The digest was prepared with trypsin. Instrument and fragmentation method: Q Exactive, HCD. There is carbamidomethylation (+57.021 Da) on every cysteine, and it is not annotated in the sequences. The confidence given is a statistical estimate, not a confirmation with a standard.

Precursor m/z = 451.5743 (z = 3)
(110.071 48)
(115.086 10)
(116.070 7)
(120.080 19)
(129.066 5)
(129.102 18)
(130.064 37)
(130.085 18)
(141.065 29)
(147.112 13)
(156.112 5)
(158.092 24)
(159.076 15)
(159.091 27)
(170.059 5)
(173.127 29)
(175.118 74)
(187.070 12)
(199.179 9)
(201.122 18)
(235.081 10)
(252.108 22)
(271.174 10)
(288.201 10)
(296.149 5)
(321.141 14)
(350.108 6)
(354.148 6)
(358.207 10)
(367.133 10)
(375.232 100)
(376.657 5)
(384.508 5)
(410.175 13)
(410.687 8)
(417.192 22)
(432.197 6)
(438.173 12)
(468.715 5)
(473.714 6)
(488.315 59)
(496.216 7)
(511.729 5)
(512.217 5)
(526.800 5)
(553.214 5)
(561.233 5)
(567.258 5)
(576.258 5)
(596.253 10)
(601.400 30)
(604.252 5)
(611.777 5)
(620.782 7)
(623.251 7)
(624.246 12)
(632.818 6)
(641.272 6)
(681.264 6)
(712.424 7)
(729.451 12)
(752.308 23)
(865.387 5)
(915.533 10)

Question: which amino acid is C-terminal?
Arginine, symbol R.

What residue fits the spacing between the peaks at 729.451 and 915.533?
The separation is 186.082, consistent with tryptophan (W) at residue mass 186.079.

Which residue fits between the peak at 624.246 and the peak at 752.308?
Peak-to-peak difference 128.062; matches glutamine (Q), residue mass 128.059.

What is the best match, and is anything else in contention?
ADNHWQLISLR
Confidence in the match: 0.99
Other possibilities: none in contention

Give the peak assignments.
175.118 y1, 288.201 y2, 375.232 y3, 488.315 y4, 601.400 y5, 729.451 y6, 915.533 y7, 526.800 y8²⁺, 187.070 b2, 438.173 b4, 624.246 b5, 752.308 b6, 376.657 b6²⁺, 865.387 b7, 158.092 y1-NH3, 271.174 y2-NH3, 358.207 y3-NH3, 712.424 y6-NH3, 632.818 y10-NH3²⁺, 159.076 a2, 410.175 a4, 596.253 a5, 173.127 internal IS-CO, 201.122 internal IS, 252.108 internal NH, 367.133 internal DNH, 553.214 internal DNHW, 110.071 immonium H, 159.091 immonium W

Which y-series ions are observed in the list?
y1, y2, y3, y4, y5, y6, y7 and y8.

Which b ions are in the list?
b2, b4, b5, b6 and b7.

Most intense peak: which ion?
That peak, m/z 375.232, is y3: the last 3 residues (SLR), charge 1+.